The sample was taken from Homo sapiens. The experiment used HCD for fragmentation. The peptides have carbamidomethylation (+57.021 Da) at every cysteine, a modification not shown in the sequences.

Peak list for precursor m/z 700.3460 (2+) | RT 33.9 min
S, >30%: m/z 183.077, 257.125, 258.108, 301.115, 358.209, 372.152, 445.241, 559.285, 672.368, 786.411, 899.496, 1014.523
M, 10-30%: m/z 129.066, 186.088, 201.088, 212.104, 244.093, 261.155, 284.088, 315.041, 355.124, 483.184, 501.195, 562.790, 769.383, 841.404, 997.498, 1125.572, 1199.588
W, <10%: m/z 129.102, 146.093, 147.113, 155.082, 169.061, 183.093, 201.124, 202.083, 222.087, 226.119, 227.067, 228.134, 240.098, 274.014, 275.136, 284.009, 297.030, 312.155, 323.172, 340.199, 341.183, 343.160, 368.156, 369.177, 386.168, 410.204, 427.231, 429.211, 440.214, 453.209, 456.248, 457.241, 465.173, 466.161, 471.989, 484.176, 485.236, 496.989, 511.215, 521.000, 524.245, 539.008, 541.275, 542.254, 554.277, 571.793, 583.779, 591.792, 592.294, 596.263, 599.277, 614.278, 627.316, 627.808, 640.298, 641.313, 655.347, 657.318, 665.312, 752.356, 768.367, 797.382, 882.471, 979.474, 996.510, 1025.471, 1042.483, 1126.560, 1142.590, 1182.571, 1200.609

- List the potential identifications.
  (ac)-SAGQDINLNSPNK (secure, 99%)

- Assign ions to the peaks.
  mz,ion
147.11,y1
261.16,y2
358.21,y3
445.24,y4
559.29,y5
672.37,y6
786.41,y7
899.50,y8
1014.52,y9
1142.59,y10
571.79,y10++
201.09,b2
258.11,b3
386.17,b4
501.20,b5
614.28,b6
841.40,b8
1042.48,b10
129.10,y1-H2O
340.20,y3-H2O
341.18,y3-NH3
427.23,y4-H2O
541.28,y5-H2O
542.25,y5-NH3
655.35,y6-NH3
769.38,y7-NH3
882.47,y8-NH3
996.51,y9-H2O
997.50,y9-NH3
562.79,y10-H2O++
1182.57,y11-NH3
591.79,y11-NH3++
627.32,y12-NH3++
183.08,b2-H2O
240.10,b3-H2O
368.16,b4-H2O
483.18,b5-H2O
596.26,b6-H2O
129.07,internal-AG
186.09,internal-GQ
202.08,internal-NS
212.10,internal-PN
228.13,internal-IN
244.09,internal-QD
257.13,internal-AGQ
301.12,internal-GQD
343.16,internal-DIN
372.15,internal-AGQD
429.21,internal-NLNS
456.25,internal-DINL